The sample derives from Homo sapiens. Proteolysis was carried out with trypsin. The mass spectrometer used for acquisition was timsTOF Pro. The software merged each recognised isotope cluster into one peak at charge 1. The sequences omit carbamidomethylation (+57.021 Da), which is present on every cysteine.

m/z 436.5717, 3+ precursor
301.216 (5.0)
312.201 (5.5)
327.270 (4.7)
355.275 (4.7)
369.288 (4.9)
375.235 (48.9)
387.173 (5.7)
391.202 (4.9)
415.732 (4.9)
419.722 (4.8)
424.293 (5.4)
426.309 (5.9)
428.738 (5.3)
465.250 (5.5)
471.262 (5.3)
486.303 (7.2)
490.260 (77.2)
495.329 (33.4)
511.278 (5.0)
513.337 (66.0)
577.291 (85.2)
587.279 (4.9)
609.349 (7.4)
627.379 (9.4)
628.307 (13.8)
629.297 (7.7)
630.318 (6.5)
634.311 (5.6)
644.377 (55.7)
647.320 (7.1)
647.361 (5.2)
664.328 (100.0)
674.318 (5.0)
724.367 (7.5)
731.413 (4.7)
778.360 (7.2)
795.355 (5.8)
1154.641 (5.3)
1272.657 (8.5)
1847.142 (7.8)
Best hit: KLIASMSSDSLR
Estimated confidence: 99%
Mods: none | Chemical formula: C54H98N16O19S | Theoretical neutral mass: 1306.6915 Da | Precursor mass error: +1.4 ppm | Backbone bonds with an ion: 7 of 11 | Protein match: Coagulation factor XIII A chain (F13A1, P00488) | Species: Homo sapiens | Measured neutral mass: 1306.693 Da
Ions assigned: 327.27 is a3, 355.28 is b3, 375.24 is y3, 426.31 is b4, 490.26 is y4, 495.33 is b5-H2O, 513.34 is b5, 577.29 is y5, 644.38 is b6, 664.33 is y6, 731.41 is b7, 795.36 is y7